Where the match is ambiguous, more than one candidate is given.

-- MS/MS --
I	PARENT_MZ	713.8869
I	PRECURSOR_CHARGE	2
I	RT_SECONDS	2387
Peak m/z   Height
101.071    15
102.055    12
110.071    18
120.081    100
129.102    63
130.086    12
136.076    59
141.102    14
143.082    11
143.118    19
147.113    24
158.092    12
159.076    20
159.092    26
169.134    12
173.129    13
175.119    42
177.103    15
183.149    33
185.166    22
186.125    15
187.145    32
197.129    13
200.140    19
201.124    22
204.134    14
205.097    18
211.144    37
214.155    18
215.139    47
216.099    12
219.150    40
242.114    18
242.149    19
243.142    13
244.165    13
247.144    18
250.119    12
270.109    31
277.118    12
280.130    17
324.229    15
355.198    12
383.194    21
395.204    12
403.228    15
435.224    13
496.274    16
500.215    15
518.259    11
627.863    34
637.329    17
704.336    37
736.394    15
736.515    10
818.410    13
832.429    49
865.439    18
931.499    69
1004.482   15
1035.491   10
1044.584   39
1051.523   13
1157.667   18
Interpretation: D[Carbamidomethyl]PLIVKWDRDL 0.60; [Carbamidomethyl]-DPLIVKWDRDL 0.30
The site of the modification is ambiguous.
Source protein: Beta-2-microglobulin (B2M, P30441) | Observed mass: 1425.759 Da
Labelled peaks (top candidate): y3+ +RDL at 403.228, y4+ +D at 518.259, y5+ +W at 704.336, y6+ +K at 832.429, y7+ +V at 931.499, y8+ +I at 1044.584, y9+ +L at 1157.667, y10++ +P at 627.863, b2+ +D[Carbamidomethyl]P at 270.109, b3+ +L at 383.194, b4+ +I at 496.274, a2+ at 242.114, a3+ at 355.198, internal PLI at 324.229, Imm-W at 159.092

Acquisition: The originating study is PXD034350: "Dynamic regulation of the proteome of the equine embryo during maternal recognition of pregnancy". The sample comes from Equus caballus. The study examines how the proteome and transcriptome of the equine embryo change during maternal recognition of pregnancy. Embryos were collected by uterine flushing from mares on days 10 to 13 after ovulation, and proteins were compared mainly between small (≤5 mm) and large (≥7 mm) embryos. Embryo samples concentrated on 10K Amicon filters, short SDS-PAGE, in-gel reduction, alkylation, LysC and trypsin digestion; nano-LC on a 50 cm C18 EasySpray column coupled to a Q Exactive HF-X, data-dependent acquisition, MaxQuant analysis. Sample details: material: embryo (conceptus). Proteolysis: trypsin. Tandem mass spectra were obtained by HCD.